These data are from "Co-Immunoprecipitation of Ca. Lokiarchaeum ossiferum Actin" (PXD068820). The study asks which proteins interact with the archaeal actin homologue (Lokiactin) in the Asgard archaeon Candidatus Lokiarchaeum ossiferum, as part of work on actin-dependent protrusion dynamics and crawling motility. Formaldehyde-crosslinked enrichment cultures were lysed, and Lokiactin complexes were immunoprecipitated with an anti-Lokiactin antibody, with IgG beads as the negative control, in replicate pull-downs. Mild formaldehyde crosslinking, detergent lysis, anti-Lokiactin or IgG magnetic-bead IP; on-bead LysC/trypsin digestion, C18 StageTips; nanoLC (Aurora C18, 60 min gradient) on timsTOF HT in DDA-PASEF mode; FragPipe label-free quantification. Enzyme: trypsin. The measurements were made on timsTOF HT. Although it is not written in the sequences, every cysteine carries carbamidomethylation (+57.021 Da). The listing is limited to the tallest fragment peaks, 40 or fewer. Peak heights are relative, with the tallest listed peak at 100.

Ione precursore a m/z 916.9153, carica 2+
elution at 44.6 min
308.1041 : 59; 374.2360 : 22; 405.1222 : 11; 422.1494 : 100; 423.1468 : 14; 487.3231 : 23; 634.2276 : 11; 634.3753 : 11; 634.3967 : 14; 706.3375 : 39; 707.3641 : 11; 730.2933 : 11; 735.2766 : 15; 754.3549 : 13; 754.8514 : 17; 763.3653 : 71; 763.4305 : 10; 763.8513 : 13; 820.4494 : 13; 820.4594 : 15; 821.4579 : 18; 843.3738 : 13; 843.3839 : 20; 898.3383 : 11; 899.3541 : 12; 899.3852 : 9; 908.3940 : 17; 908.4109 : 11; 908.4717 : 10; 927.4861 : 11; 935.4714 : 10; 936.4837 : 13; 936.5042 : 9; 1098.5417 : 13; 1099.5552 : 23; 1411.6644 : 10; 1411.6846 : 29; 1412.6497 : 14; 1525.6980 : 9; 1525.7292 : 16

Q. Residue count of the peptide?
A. Peptide length = 16 residues.

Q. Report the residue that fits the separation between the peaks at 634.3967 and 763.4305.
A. The peaks are 129.0338 apart, matching glutamate (E) with residue mass 129.0426.

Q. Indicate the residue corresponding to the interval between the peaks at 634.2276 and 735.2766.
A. The observed gap, 101.0490, agrees with the residue mass of threonine (T), 101.0477.

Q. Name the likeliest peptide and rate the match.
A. FCNPDTYDGEFIGVAK
Posterior probability: 99%
Lower-ranked matches: none

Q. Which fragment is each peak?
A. 422.1494 [b3], 763.3653 [y14(2+)], 308.1041 [b2], 706.3375 [y13(2+)], 487.3231 [y5], 374.2360 [y4], 908.3940 [precursor-NH3(2+)], 754.8514 [y14-NH3(2+)], 1525.7292 [y14], 820.4594 [y8], 735.2766 [b6], 634.3967 [y6], 843.3738 [y15(2+)], 1098.5417 [y10], 754.3549 [y14-H2O(2+)], 634.2276 [b5], 898.3383 [b7], 405.1222 [b3-NH3], 763.4305 [y7], 1411.6644 [y13], 935.4714 [y9]

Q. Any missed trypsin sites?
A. No, none.

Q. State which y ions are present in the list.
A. y4, y5, y6, y7, y8, y9, y10, y13, y14 and y15.

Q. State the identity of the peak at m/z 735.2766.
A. The peak at m/z 735.2766 is b6: the first 6 residues (FCNPDT), charge 1+.

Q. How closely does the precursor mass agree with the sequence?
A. The mass error is +4.0 ppm, as the calculated m/z is 916.9116.